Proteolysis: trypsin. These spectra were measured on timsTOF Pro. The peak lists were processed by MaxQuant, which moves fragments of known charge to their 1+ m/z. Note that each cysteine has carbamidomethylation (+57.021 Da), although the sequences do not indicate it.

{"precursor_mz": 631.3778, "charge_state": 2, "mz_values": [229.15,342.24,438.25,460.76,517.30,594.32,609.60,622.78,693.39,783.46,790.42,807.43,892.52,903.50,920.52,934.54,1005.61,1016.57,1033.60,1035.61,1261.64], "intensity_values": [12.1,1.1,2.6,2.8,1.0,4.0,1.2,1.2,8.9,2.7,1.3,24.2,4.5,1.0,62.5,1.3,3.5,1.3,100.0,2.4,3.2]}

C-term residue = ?
Leucine or isoleucine (L/I)

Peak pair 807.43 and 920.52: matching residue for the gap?
It works out to 113.09, which fits leucine or isoleucine (L/I) (residue mass 113.08).

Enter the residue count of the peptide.
10 amino acid residues.

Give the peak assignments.
- 229.15: y2
- 342.24: y3
- 460.76: b7(2+)
- 517.30: b8(2+)
- 594.32: b4
- 693.39: b5
- 807.43: b6
- 892.52: a7
- 903.50: b7-17
- 920.52: b7
- 1005.61: a8
- 1016.57: b8-17
- 1033.60: b8

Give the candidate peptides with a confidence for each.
{"LHEK[+86.0368]VNIIPL": "90%"}